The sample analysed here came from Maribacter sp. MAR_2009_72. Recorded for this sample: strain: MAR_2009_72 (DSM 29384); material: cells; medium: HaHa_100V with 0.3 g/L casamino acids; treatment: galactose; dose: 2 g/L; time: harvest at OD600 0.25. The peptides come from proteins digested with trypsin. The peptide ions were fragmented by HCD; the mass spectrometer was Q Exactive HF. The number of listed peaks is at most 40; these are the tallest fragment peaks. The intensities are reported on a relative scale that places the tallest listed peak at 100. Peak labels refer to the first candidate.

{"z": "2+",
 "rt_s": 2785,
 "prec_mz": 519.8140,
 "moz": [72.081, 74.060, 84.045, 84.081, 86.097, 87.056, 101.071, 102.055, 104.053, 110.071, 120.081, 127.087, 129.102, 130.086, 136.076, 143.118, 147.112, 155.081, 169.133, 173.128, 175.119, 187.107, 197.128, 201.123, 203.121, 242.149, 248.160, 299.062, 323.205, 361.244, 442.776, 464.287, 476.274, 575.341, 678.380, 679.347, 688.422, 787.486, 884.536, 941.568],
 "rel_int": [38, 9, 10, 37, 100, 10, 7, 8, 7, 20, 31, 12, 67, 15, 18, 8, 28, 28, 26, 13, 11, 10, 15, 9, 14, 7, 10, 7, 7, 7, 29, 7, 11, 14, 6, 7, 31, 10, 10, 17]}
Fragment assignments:
| m/z | ion |
|---|---|
| 147.112 | y1 +K |
| 248.160 | y2 +T |
| 361.244 | y3 +I |
| 476.274 | y4 +D |
| 575.341 | y5 +V |
| 688.422 | y6 +L |
| 787.486 | y7 +V |
| 884.536 | y8 +P |
| 442.776 | y8++ |
| 941.568 | y9 +G |
| 155.081 | b2 +PG |
| 464.287 | b5 +PVL |
| 678.380 | b7 +VD |
| 129.102 | y1-H2O |
| 130.086 | y1-NH3 |
| 127.087 | a2 |
| 169.133 | internal PV-CO |
| 197.128 | internal PV |
| 72.081 | imm V |
| 74.060 | imm T |
| 84.081 | imm K-NH3 |
| 86.097 | imm L/I |
Ranking:
* PGPVLVDITK	99%
Elemental formula: C48H83N11O14; Theoretical neutral mass: 1037.6121 Da; Mass error: +1.3 ppm; Matched intensity: 72%